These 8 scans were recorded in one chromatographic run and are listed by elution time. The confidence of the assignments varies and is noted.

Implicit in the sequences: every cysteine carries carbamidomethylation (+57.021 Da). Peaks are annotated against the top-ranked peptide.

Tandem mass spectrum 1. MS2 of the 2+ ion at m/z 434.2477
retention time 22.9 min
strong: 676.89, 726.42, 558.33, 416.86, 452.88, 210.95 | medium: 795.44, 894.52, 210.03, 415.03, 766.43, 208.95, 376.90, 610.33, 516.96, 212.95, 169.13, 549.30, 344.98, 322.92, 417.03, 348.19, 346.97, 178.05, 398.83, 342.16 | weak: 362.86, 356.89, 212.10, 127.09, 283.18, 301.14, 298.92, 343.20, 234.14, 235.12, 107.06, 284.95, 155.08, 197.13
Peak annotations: none
Interpretation: none found

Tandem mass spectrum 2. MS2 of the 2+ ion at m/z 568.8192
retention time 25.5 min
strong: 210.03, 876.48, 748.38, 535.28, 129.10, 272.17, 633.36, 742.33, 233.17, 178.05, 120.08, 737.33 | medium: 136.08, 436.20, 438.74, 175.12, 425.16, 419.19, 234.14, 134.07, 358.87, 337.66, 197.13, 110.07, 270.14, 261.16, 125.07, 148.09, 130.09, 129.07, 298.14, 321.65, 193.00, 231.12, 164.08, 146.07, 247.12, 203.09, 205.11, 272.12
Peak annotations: 234.14: y_2 +SK | 633.36: y_6 | 748.38: y_7 +D | 876.48: y_8 +K | 438.74: y_8^2 | 261.16: b_2 +FI | 129.10: y_1-18 | 130.09: y_1-17 | 233.17: a_2 | 120.08: Imm-F
Interpretation: FIKDQASISK
Confidence: 75%
Also possible: something unlisted (25%)

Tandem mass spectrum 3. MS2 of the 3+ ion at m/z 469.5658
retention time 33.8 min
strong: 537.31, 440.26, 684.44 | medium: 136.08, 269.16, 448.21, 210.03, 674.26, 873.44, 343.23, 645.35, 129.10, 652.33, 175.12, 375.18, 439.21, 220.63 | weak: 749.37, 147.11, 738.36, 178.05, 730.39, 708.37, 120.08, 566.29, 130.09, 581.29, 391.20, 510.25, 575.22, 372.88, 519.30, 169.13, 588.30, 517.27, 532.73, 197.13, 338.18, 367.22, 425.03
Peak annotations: 147.11: y_1 +K | 343.23: y_3 +PV | 367.22: y_6^2 +FKD | 674.26: b_6 | 532.73: b_9^2 +FKD | 129.10: y_1-18 | 130.09: y_1-17 | 120.08: Imm-F
Interpretation: (ac)-GSEDKDFKDPVK
Confidence: 30%
Also possible: something unlisted (70%)

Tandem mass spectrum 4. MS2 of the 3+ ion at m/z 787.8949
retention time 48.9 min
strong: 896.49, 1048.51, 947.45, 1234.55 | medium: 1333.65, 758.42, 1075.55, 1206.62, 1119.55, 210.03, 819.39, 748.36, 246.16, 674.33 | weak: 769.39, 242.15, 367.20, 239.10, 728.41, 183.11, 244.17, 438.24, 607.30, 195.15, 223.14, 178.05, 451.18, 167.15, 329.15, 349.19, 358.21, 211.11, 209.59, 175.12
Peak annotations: none
Interpretation: no reliable match

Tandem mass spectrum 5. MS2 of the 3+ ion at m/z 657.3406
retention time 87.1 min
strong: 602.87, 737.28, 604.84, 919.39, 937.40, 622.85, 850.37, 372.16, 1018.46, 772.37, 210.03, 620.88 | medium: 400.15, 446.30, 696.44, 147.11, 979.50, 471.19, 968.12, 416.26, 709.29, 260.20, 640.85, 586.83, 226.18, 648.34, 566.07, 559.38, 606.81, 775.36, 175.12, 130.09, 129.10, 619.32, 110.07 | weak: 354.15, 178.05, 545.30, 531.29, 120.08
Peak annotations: none
Interpretation: no confident match

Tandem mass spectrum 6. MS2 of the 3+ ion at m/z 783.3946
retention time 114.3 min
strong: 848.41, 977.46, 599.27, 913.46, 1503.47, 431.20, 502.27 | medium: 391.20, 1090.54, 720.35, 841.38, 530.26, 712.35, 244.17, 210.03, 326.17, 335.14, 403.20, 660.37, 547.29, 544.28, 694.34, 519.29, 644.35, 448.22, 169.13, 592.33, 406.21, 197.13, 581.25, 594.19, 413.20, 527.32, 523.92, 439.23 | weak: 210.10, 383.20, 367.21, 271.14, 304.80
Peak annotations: 244.17: y_2 +PK | 391.20: y_3 +M(ox) | 720.35: y_6 +ETV | 848.41: y_8 +GA | 977.46: y_9 +E | 1090.54: y_10 +I | 271.14: b_3 +VGN | 547.29: b_5 +YL | 660.37: b_6 +I | 527.32: y_5-64 | 913.46: y_9-64 | 530.26: b_5-17 | 519.29: a_5 | 169.13: internal PV-28 | 197.13: internal PV | 326.17: internal PVE | 335.14: internal GNY | 413.20: internal PVES | 448.22: internal GNYL | 599.27: internal PVESGE
Interpretation: VGNYLIPVESGEIEGAETVM(ox)PK
Confidence: 90%
Theoretical neutral mass: 2347.1617 Da; Backbone bonds with an ion: 9 of 21

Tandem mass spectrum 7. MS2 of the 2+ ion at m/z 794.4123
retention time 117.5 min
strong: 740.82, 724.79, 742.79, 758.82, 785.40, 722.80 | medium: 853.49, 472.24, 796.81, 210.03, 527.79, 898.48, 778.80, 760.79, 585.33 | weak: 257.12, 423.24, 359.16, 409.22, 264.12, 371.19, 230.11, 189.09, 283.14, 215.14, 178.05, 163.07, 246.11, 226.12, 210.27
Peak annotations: 163.07: y_2 +SG | 264.12: y_3 +T | 215.14: b_2 +IT | 472.24: b_4 +QE | 585.33: b_5 +L | 785.40: b_7 +AE | 898.48: b_8 +I | 246.11: y_3-18
Interpretation: ITQELAEIVGGAAATSG
Confidence: 90%
Theoretical neutral mass: 1586.8152 Da; Backbone bonds with an ion: 7 of 16; Source protein: ATP synthase gamma chain, chloroplastic (ATPC, P12113); Residues: 342-358

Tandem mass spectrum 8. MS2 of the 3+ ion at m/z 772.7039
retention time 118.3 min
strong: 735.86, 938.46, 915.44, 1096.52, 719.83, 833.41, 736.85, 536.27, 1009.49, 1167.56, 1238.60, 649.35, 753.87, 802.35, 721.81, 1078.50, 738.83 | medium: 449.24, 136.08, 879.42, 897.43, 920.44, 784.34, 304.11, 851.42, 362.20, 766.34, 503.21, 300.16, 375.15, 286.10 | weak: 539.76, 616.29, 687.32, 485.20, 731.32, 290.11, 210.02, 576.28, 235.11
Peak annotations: none
Interpretation: no peptide assigned

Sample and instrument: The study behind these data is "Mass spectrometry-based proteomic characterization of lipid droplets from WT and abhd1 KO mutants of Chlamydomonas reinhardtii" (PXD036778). This one is from Chlamydomonas reinhardtii. Lipid droplets were isolated from nitrogen-starved Chlamydomonas reinhardtii wild type and two abhd1 insertional knockout mutants. Label-free proteomics compares the LD protein composition between the mutants and wild type, with three replicates each. The sample: material: isolated lipid droplets; treatment: nitrogen starvation; genotype: abhd1-2 knockout. Proteolytic enzyme: trypsin. Instrument used: Q Exactive HF.